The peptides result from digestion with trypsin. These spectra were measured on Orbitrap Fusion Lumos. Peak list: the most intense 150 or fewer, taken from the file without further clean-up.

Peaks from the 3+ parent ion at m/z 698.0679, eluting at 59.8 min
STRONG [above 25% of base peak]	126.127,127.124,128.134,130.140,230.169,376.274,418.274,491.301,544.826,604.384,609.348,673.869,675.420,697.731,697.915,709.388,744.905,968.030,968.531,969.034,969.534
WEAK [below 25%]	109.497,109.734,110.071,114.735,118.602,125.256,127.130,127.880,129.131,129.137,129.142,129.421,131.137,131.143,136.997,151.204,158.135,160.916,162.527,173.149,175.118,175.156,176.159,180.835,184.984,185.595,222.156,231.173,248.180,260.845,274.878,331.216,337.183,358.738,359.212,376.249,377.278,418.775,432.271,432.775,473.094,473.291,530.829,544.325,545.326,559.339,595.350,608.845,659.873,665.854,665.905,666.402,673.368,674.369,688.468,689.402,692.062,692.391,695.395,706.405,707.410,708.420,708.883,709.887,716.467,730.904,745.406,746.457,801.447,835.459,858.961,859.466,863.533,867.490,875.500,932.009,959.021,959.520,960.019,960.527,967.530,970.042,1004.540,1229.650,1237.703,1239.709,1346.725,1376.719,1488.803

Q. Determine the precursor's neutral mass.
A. Evaluating 3 × (m/z − 1.00728) gives 2091.182 Da.

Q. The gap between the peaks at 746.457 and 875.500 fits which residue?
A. The gap equals 129.043 and corresponds to glutamate (E), which has a residue mass of 129.043.

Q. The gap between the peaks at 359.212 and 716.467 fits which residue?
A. The spacing comes out at 357.255. That corresponds to lysine (K) with a TMT 6/10/11-plex tag, residue mass 357.258.

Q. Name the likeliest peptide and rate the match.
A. (tmt)-EK(tmt)FPQEEAAIDK(tmt)
Match confidence: 0.99

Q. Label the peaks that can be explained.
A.
- y1, 376.27
- y2, 491.30
- y3, 604.38
- y4, 675.42
- y5, 746.46
- y6, 875.50
- y7, 1004.54
- y9, 1229.65
- y10, 1376.72
- y11^2, 867.49
- b1, 359.21
- b2, 716.47
- b2^2, 358.74
- b3, 863.53
- b3^2, 432.27
- b5^2, 544.83
- b6^2, 609.35
- b7, 1346.73
- b7^2, 673.87
- b8^2, 709.39
- b9, 1488.80
- b9^2, 744.91
- b10^2, 801.45
- b11^2, 858.96
- y2-18, 473.29
- a1, 331.22
- a2, 688.47
- prec-18^3, 692.06
- prec-17^3, 692.39
- intact tag, 230.17
- reporter, 126.13
- reporter, 127.12
- reporter, 127.13
- reporter, 128.13
- reporter, 129.13
- reporter, 129.14
- reporter, 129.14
- reporter, 130.14
- reporter, 131.14
- reporter, 131.14
- intact tag+i, 231.17
- y1+i, 377.28
- b3^2+i, 432.78
- b5^2+i, 545.33
- b7^2+i, 674.37
- b8^2+i, 709.89
- b9^2+i, 745.41
- b11^2+i, 859.47

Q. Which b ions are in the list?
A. b1, b2, b3, b5, b6, b7, b8, b9, b10 and b11.